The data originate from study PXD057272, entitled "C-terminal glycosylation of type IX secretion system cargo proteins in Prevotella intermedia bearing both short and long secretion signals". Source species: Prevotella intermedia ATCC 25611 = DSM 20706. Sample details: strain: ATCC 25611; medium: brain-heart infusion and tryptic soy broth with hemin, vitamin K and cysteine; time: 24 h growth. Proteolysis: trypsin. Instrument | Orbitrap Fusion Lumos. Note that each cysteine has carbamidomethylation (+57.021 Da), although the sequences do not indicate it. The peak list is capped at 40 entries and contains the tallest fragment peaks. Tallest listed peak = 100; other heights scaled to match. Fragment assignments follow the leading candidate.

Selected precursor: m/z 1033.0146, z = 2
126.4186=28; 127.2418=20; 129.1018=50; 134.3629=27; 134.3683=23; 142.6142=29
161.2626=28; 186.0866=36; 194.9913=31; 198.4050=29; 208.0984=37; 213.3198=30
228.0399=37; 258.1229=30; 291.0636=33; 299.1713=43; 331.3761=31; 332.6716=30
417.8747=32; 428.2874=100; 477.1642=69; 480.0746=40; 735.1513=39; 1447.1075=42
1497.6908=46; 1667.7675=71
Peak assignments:
1497.6908: y14
1667.7675: y16 +GI
186.0866: b2 +GQ
299.1713: b3 +L
Candidate sequences:
1. GQLVGIYNNSGTLQSATDAR: 60%
Observed mass: 2064.015 Da